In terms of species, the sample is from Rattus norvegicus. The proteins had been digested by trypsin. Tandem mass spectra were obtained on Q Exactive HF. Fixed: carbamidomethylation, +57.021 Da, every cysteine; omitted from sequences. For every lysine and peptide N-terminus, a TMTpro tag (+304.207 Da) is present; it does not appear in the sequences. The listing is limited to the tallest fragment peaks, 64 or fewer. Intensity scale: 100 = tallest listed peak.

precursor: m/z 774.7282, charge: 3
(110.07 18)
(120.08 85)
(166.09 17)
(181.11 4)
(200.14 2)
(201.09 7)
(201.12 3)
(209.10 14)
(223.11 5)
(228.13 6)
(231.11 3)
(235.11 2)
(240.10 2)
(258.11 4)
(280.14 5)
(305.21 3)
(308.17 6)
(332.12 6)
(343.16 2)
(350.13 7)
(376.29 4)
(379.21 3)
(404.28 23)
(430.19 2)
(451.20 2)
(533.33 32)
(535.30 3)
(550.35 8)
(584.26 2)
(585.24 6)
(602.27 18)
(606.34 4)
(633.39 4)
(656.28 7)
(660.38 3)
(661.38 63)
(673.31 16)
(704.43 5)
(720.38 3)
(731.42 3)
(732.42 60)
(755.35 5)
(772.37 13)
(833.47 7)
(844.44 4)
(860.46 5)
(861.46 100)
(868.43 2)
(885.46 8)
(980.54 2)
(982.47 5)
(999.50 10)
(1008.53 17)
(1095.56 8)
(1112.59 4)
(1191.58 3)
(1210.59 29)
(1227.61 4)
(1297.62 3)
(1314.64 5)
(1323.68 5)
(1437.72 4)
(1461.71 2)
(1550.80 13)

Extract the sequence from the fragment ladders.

The precursor sits at m/z 774.7282 with charge 3+, so the neutral mass is 2321.163 Da.

y ions: C-terminus first, starting mass water plus a proton (19.018):
y1 166.09: +147.07 = F
y2 223.11: +57.02 = G
y ion 602.27: +379.16 = residues not identified by this step
y ion 673.31: +71.04 = A
y ion 772.37: +99.06 = V
y ion 885.46: +113.09 = L/I
y ion 999.50: +114.04 = N
y ion 1112.59: +113.09 = L/I
y ion 1227.61: +115.02 = D
y ion 1314.64: +87.03 = S
y ion 1461.71: +147.07 = F
Gap from the last y ion to MH+: 860.46 = residues not identified by this step

b series read N-terminus first; origin at a proton (1.007):
b1 404.28: +403.27 = V with the terminal +304.21
b2 533.33: +129.05 = E
b3 661.38: +128.05 = Q
b4 732.42: +71.04 = A
b5 861.46: +129.04 = E
b6 1008.53: +147.07 = F
b7 1095.56: +87.03 = S
b8 1210.59: +115.03 = D
b9 1323.68: +113.09 = L/I
b10 1437.72: +114.04 = N
b11 1550.80: +113.08 = L/I

From these steps alone: VEQAEFSDLNLVA[gap 379.16]GF. Leu and Ile weigh the same, so both are written L.

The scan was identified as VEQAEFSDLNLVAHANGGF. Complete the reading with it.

Gap 379.16 -> HANG (379.160)
Whole peptide: calculated 2321.161 Da, measured 2321.163.

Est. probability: 0.99
Annotation: 110.07 [imm H], 120.08 [imm F], 166.09 [y(1)], 181.11 [internal AH-CO], 200.14 [internal LN-CO], 201.09 [internal AE], 209.10 [internal AH], 223.11 [y(2)], 228.13 [internal LN], 235.11 [internal FS], 240.10 [internal EQ-H2O], 258.11 [internal EQ], 280.14 [internal AHA], 305.21 [whole tag], 308.17 [internal VAH], 332.12 [internal FSD-H2O], 343.16 [internal DLN], 350.13 [internal FSD], 376.29 [a(1)], 379.21 [internal VAHA], 404.28 [b(1)], 430.19 [internal SDLN], 533.33 [b(2)], 585.24 [y(6)-NH3], 602.27 [y(6)], 633.39 [a(3)], 656.28 [y(7)-NH3], 661.38 [b(3)], 673.31 [y(7)], 704.43 [a(4)], 732.42 [b(4)], 755.35 [y(8)-NH3], 772.37 [y(8)], 833.47 [a(5)], 844.44 [b(5)-NH3], 861.46 [b(5)], 868.43 [y(9)-NH3], 885.46 [y(9)], 980.54 [a(6)], 982.47 [y(10)-NH3], 999.50 [y(10)], 1008.53 [b(6)], 1095.56 [b(7)], 1112.59 [y(11)], 1210.59 [b(8)], 1227.61 [y(12)], 1297.62 [y(13)-NH3], 1314.64 [y(13)], 1323.68 [b(9)], 1437.72 [b(10)], 1461.71 [y(14)], 1550.80 [b(11)]